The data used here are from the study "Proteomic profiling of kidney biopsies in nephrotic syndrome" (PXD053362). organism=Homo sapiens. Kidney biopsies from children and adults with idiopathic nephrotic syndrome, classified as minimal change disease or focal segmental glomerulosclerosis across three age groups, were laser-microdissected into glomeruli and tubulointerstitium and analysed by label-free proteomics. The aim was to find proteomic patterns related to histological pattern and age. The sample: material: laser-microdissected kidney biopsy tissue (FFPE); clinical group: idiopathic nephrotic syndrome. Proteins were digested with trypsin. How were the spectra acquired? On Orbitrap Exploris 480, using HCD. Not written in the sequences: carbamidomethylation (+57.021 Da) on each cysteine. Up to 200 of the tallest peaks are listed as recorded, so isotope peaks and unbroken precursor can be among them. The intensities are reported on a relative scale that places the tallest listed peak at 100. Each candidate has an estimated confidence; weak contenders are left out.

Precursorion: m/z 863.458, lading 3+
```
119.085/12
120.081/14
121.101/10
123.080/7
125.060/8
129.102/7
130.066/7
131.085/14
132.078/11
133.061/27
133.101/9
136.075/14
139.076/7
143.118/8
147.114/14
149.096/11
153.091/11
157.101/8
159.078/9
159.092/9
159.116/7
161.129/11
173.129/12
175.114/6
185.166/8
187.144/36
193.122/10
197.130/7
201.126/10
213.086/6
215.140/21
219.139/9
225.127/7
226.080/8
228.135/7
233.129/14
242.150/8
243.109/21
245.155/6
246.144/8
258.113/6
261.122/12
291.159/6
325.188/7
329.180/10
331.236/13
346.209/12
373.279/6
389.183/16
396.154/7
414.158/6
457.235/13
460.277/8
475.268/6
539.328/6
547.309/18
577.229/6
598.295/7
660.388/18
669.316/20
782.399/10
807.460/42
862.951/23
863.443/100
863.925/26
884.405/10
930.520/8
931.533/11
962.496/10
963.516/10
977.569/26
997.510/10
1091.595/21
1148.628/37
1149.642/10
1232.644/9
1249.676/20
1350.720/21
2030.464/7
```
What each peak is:
120.081 → imm(F)
143.118 → y1-H2O
159.078 → int. TG
161.129 → y1
187.144 → a2
197.130 → b2-H2O
213.086 → int. PD
215.140 → b2
228.135 → int. LN
242.150 → int. QL
243.109 → int. NQ
329.180 → b3
331.236 → y3
457.235 → b4
460.277 → y4
547.309 → y5
660.388 → y6
669.316 → b6
807.460 → y7
884.405 → b8
977.569 → y9
997.510 → b9
1091.595 → y10
1148.628 → y11
1232.644 → y12-NH3
1249.676 → y12
1350.720 → y13
Candidate peptides:
* TLNQPDSQLQLTTGNGLFLSEGLK[Methyl] (50%)
* TLNQPDSQLQLTTGNGLFLSE[Methyl]GLK (25%)
Same sequence; the site is what is uncertain.
Measured neutral mass: 2587.352 Da